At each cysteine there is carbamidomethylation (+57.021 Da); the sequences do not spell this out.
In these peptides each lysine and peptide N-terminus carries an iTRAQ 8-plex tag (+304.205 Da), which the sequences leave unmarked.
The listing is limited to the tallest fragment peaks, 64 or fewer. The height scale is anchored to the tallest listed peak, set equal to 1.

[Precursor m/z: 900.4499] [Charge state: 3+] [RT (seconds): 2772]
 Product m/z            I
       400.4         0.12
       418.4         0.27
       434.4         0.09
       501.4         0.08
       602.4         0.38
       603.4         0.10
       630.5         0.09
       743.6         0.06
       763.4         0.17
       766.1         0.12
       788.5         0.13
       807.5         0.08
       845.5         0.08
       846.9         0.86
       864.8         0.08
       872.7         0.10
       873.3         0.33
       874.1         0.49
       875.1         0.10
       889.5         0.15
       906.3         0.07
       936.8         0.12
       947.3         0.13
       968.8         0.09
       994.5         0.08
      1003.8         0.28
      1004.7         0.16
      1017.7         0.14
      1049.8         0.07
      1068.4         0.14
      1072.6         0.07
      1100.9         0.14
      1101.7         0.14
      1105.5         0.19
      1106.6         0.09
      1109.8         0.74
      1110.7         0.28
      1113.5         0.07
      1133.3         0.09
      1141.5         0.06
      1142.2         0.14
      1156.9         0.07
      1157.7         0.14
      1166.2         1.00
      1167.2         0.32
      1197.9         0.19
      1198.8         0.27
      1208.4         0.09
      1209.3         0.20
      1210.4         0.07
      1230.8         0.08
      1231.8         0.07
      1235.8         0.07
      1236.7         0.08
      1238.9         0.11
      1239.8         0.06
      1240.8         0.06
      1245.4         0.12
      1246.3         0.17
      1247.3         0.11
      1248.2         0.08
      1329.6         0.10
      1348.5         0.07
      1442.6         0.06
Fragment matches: {"602.4": "y6+", "788.5": "y8+ +GE", "889.5": "y9+ +T", "1105.5": "y11+ +TD", "1348.5": "y13+ +NE", "947.3": "y18++", "1003.8": "y19++ +L", "1068.4": "y20++ +E", "1141.5": "y21++ +M[Oxidation]", "418.4": "b1+ +L", "807.5": "b4+ +M[Oxidation]EL", "906.3": "b13++", "1049.8": "b16++ +TGE", "1113.5": "b18++ +AG", "994.5": "y19-H2O++", "603.4": "y6+ iso1", "1106.6": "y11+ iso1"}
Candidates, best first:
#1 LM[Oxidation]ELSATRENETDTGEAGVSLR (confidence 99%)
Formula: C103[13C]7H187N32[15N]O43S; Theoretical neutral mass: 2698.3386 Da; Precursor mass error: -4.0 ppm; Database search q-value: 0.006; Neutral mass: 2698.328 Da; Residues the ladder does not order: S5-E9, N10-E11, T12-D13, G15-E16, A17-G18, V19-R22

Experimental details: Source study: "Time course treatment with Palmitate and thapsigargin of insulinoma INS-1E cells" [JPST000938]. This one is from Rattus rattus. The sample: material: INS-1E insulinoma cells; strain: INS-1E. Digest: trypsin. For these measurements the instrument was LTQ Orbitrap Velos and fragmentation was done by CID. Fragment m/z values are accurate only to about 0.5.